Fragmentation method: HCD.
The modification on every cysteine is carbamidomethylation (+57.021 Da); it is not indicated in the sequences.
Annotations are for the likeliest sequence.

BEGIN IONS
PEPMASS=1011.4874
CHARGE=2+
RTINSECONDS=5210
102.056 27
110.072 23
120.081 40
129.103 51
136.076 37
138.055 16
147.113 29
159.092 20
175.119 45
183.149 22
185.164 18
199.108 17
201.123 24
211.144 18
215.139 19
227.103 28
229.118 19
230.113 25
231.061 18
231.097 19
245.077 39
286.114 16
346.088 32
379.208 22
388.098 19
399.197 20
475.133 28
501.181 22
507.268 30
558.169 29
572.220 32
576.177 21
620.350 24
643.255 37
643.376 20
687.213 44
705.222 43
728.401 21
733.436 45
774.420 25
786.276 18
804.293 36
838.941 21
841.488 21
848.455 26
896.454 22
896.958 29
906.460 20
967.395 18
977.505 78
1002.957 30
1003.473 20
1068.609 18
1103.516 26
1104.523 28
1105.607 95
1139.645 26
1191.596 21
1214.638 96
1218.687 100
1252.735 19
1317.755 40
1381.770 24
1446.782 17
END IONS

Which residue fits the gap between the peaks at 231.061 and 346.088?
Spacing 115.027 -> aspartate (D), residue mass 115.027.

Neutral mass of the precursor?
Computed: 2020.960 Da. Method: (m/z − 1.00728) × 2.

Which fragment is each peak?
y1 +R 175.119
y3 +GF 379.208
y4 +Q 507.268
y5 +I 620.350
y6 +I 733.436
y7 +D 848.455
y8 +E 977.505
y9 +K 1105.607
y10 +L 1218.687
y11 +V 1317.755
y12 +E 1446.782
y13 2+ +T 774.420
y14 2+ +E 838.941
y15 2+ +D 896.454
b2 +DD 231.061
b3 +D 346.088
b4 +E 475.133
b5 +T 576.177
b6 +E 705.222
b7 +V 804.293
b5-H2O 558.169
b6-H2O 687.213
b7-H2O 786.276
precursor-NH3 2+ 1002.957
internal EV-CO 201.123
internal EV 229.118
internal ET 231.097
internal DE 245.077
imm. E 102.056
imm. F 120.081
y15 2+ 13C 896.958

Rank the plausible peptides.
1. DDDETEVLKEDIIQGFR, 99%

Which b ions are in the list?
b2, b3, b4, b5, b6 and b7.

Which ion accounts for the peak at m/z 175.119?
m/z 175.119: y1, the last residue (R), charge 1+.

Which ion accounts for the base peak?
The peak at m/z 1218.687 comes from y10, that is, the last 10 residues (LKEDIIQGFR), charge 1+.